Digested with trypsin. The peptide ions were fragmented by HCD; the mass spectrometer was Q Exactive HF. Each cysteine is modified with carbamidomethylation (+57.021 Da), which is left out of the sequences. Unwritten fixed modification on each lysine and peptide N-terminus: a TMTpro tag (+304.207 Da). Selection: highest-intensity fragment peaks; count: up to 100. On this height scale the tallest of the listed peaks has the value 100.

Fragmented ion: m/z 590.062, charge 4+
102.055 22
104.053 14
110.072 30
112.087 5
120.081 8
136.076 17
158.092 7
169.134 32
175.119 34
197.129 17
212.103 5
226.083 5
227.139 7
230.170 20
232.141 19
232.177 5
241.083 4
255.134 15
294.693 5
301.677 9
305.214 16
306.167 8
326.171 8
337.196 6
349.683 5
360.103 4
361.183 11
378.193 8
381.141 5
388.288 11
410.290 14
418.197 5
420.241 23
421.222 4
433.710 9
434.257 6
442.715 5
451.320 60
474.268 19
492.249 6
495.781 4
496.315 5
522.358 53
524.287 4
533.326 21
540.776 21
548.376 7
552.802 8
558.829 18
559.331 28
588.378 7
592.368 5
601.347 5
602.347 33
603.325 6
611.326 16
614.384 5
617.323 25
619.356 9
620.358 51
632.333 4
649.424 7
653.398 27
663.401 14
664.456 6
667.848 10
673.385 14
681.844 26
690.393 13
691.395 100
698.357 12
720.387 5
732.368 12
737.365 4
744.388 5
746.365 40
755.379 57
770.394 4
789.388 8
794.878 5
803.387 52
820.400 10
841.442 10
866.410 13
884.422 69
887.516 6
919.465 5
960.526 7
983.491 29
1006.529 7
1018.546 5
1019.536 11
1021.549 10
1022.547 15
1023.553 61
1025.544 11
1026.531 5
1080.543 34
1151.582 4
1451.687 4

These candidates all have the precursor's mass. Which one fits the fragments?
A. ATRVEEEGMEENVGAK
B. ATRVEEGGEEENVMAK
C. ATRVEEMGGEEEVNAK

Chosen: B (ATRVEEGGEEENVMAK). For the b and y ions, the match counts are 3 for A, 10 for B and 3 for C.

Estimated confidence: 0.99
Explained peaks: y1 = 451.320; y2 = 522.358; y3 = 653.398; b6^2 = 495.781; b7^2 = 524.287; b8^2 = 552.802; b9^2 = 617.323; b10^2 = 681.844; b11^2 = 746.365; b12^2 = 803.387; b11-H2O^2 = 737.365; b12-NH3^2 = 794.878; imm(E) = 102.055; imm(M) = 104.053; imm(R-NH3) = 112.087; whole tag = 305.214
Likely co-fragmented peptide: DLSAPVEGSHLEGR (3+, m/z 590.98): y1 = 175.119; y2 = 232.141; y3 = 361.183; y4 = 474.268; b2 = 533.326; y5 = 611.326; b3 = 620.358; b4 = 691.395; y6 = 698.357; y7 = 755.379; y8 = 884.422; b6 = 887.516; y9 = 983.491; y10 = 1080.543; y11 = 1151.582